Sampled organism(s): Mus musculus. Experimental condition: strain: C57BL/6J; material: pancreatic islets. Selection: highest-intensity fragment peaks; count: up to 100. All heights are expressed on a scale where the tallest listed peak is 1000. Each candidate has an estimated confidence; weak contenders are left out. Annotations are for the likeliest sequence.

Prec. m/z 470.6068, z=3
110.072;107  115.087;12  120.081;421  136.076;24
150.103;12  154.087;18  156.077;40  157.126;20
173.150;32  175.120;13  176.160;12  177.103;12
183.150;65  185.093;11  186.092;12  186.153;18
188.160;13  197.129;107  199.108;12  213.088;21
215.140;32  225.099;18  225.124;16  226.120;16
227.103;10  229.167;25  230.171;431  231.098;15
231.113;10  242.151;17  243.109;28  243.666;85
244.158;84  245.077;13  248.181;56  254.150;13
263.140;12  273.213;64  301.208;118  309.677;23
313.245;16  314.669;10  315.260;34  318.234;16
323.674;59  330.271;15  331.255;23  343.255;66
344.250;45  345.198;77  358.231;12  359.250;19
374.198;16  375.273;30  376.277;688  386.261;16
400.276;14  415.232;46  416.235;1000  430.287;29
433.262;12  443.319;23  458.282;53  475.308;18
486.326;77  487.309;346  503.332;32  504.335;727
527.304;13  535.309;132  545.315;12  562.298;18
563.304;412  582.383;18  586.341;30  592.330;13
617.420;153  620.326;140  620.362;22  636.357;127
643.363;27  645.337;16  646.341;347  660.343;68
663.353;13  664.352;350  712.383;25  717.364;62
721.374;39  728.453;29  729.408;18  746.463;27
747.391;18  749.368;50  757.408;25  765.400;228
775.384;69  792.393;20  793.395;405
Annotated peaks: 136.076 = Y immonium, 230.171 = cleaved tag, 244.158 = y(2)-NH3^2+, 273.213 = a(1), 301.208 = b(1), 359.250 = y(1)-NH3, 376.277 = y(1), 400.276 = b(2), 486.326 = y(2)-H2O, 487.309 = y(2)-NH3, 504.335 = y(2), 617.420 = y(3), 765.400 = a(5), 775.384 = b(5)-H2O, 793.395 = b(5)
Shortlist:
- [+229.1629]-AVYN[+0.9840]N[+0.9840]IQK[+229.1629], secure, 99%
Molecular formula: C58[13C]8H106N12[15N]2O19
Explained intensity: 40%
Backbone bonds with an ion: 5 of 7
Stretches of unproven order: Y3-N5